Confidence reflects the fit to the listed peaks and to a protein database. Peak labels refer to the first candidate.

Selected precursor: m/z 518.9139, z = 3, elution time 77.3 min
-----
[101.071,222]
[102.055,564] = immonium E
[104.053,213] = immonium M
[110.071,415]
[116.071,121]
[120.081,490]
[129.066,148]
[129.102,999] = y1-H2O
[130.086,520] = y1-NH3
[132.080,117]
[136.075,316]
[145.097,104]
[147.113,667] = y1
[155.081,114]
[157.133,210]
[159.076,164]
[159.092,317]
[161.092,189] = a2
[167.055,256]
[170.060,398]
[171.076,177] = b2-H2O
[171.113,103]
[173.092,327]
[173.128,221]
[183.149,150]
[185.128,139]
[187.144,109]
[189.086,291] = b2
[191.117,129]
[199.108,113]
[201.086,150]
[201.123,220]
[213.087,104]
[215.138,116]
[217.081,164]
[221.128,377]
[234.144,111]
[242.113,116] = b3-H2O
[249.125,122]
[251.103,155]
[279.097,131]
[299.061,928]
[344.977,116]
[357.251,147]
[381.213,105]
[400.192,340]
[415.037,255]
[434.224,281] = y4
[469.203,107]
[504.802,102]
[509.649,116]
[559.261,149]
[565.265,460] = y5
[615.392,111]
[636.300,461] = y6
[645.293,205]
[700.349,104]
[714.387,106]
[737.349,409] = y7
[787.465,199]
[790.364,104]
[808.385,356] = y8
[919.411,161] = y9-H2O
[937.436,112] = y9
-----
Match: TSASASLEATAMGTEK
Est. probability: 99%
Modifications: none; Elemental formula: C62H107N17O27S; Monoisotopic mass: 1553.7243 Da; Backbone bonds with an ion: 8 of 15; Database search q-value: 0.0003; Source protein: Vexin (VXN, Q8TAG6); Order not shown by the fragments: T1-S2, A3-L7, G13-E15

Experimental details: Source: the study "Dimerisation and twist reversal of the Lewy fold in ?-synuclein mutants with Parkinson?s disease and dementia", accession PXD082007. Material from Homo sapiens was analysed. Experimental condition: material: brain; extract: sarkosyl-insoluble fraction; method: label-free LC-MS/MS, Q Exactive Plus. The protease here was trypsin. Fragmentation type: HCD.